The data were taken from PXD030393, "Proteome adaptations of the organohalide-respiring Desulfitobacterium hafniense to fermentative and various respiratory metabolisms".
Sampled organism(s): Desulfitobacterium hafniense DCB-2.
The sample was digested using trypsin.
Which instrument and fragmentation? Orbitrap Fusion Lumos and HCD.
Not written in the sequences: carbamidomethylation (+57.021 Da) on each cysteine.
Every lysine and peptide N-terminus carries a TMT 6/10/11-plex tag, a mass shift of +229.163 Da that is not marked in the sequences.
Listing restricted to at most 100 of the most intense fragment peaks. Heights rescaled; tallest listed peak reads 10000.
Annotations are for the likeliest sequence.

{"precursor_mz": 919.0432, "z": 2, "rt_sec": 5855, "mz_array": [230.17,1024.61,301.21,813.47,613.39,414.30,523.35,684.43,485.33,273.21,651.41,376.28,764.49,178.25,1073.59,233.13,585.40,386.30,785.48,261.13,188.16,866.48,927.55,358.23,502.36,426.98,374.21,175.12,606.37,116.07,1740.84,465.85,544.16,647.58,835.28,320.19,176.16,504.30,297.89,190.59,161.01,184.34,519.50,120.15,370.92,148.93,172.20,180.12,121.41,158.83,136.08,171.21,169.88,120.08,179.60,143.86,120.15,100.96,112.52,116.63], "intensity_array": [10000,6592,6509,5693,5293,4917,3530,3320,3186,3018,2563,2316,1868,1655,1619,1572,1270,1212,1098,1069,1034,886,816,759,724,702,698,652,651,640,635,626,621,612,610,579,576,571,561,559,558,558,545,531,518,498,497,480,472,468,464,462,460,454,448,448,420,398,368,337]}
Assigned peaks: 120.08 -> imm F; 136.08 -> imm Y; 230.17 -> whole tag; 233.13 -> int(PY-CO); 261.13 -> int(PY); 273.21 -> a1; 301.21 -> b1; 374.21 -> int(PYI); 376.28 -> y1; 386.30 -> a2; 414.30 -> b2; 485.33 -> b3; 504.30 -> y6-NH3++; 523.35 -> y2; 585.40 -> a4; 613.39 -> b4; 651.41 -> y3; 684.43 -> b5; 764.49 -> y4; 785.48 -> a6; 813.47 -> b6; 927.55 -> y5; 1024.61 -> y6; 1073.59 -> b8
Assignment: ALAQAEPYIQFK
Probability correct: 0.99
Modifications: only the fixed ones
Formula: C81[13C]8H139N17[15N]2O22
Matched intensity: 76%
Backbone bonds with an ion: 11 of 11
From protein: DNA primase (dnaG, B8FTY2)
Position in protein: 364-375
Taxon: Desulfitobacterium hafniense
Neutral mass: 1836.072 Da
Order not fixed by the main ion series: none